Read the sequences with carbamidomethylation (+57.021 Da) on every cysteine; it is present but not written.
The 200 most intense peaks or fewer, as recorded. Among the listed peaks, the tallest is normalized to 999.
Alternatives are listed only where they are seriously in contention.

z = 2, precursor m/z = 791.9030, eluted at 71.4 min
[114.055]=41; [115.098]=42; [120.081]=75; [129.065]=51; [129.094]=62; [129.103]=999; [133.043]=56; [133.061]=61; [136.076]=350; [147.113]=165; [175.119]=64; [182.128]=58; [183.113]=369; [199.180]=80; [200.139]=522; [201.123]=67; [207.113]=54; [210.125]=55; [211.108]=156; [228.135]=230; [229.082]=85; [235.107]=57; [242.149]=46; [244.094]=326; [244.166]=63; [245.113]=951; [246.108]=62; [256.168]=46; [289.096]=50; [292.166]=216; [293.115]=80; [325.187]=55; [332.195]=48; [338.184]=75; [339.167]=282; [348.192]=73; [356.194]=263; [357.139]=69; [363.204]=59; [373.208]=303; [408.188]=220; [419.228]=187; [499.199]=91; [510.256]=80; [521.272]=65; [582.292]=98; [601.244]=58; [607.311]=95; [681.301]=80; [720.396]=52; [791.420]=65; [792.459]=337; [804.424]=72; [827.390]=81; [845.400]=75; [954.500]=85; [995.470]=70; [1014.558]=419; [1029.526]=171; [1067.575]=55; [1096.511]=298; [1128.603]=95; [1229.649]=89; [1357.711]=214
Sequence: QVQCISFIAYKPE
Match confidence: 99%
Mods: only the fixed ones
Calculated monoisotopic mass: 1581.7861 Da
Error: +3.4 ppm
Matched intensity: 52%
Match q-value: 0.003
What each peak is: {"245.113": "y2", "373.208": "y3", "607.311": "y5", "720.396": "y6", "954.500": "y8", "1067.575": "y9", "228.135": "b2", "356.194": "b3", "210.125": "b2-H2O", "211.108": "b2-NH3", "338.184": "b3-H2O", "339.167": "b3-NH3", "499.199": "b4-NH3", "845.400": "b7-H2O", "1029.526": "b9-H2O", "200.139": "a2", "183.113": "int(IS-H2O)", "201.123": "int(IS)", "207.113": "int(SF-CO)", "235.107": "int(SF)", "289.096": "int(QC)", "292.166": "int(YK)", "332.195": "int(FIA)", "348.192": "int(ISF)", "363.204": "int(AYK)", "419.228": "int(SFIA)", "120.081": "F immonium", "133.043": "C(cam) immonium", "136.076": "Y immonium"}

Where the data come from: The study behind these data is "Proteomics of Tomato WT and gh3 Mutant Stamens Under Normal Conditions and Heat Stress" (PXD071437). Sampled organism(s): Solanum lycopersicum. Sample conditions: strain: Micro-Tom; material: stamens from 10 mm floral buds. The proteins underwent trypsin digestion. MS instrument: Q Exactive.